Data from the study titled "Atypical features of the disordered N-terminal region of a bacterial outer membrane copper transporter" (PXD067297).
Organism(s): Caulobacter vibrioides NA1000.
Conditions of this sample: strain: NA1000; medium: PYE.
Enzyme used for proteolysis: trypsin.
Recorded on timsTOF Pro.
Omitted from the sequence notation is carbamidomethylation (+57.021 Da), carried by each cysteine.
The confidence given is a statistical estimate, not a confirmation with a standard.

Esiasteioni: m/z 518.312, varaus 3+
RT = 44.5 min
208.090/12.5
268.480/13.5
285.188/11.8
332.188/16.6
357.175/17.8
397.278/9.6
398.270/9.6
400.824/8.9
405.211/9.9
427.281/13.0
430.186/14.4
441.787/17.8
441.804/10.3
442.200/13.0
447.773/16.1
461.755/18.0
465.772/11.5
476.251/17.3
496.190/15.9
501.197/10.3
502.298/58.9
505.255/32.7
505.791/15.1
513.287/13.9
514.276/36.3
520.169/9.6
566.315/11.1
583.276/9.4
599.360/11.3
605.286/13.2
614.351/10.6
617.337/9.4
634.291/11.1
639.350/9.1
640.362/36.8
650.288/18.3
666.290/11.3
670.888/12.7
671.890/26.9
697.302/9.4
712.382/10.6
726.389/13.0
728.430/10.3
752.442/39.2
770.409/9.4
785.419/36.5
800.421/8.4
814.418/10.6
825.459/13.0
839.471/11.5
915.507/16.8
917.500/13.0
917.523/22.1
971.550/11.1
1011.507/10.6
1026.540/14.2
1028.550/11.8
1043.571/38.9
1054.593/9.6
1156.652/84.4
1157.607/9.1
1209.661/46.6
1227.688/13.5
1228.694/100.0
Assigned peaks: y3 = 332.19, b4 = 397.28, int. LQY = 405.21, int. ALQY = 476.25, y5 = 502.30, y11^2 = 614.35, y6 = 639.35, y12^2 = 670.89, y7 = 752.44, y8 = 915.51, y9-NH3 = 1026.54, y9 = 1043.57, y10 = 1156.65, y11 = 1227.69
Candidate peptides:
#1 VLIALQYIHGIGQK | firm, 99%
Molecular formula: C73H121N19O18
Cleavages seen: 9 of 13
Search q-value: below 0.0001
Source protein: Small ribosomal subunit protein uS13 (rpsM, B8H4F6)
Protein's organism: Caulobacter vibrioides
Precursor neutral mass: 1551.914 Da